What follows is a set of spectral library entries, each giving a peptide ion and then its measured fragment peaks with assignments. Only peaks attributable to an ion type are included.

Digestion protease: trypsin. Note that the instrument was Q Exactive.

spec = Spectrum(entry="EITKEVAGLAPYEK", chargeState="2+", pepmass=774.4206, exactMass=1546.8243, productMz=[129.07, 129.10, 130.09, 136.08, 147.11, 169.10, 212.14, 215.14, 225.12, 228.13, 230.15, 233.13, 242.15, 243.13, 258.14, 261.12, 276.16, 326.17, 341.18, 344.18, 359.19, 390.17, 439.22, 461.20, 518.26, 536.27, 583.31, 589.30, 601.32, 607.31, 700.39, 777.42, 848.45, 947.52, 1012.57, 1076.56], intensity=[57, 999, 91, 182, 139, 46, 85, 376, 58, 41, 348, 164, 66, 122, 236, 176, 219, 101, 53, 46, 63, 238, 111, 47, 67, 922, 151, 48, 85, 207, 44, 148, 226, 138, 42, 145], ann=["internal AG", "y1-H2O", "y1-NH3", "imm Y", "y1", "internal AP", "internal TK-H2O", "a2", "b2-H2O", "internal VAG", "internal TK", "internal PY-CO", "internal AGL", "b2", "y2-H2O", "internal PY", "y2", "b3-H2O", "internal TKE-H2O", "b3", "internal TKE", "internal PYE", "y3", "internal APYE", "y4-H2O", "y4", "b5-H2O", "y5-H2O", "b5", "y5", "b6", "y7", "y8", "y9", "b10", "y10"])
ID confidence: near certain, 99%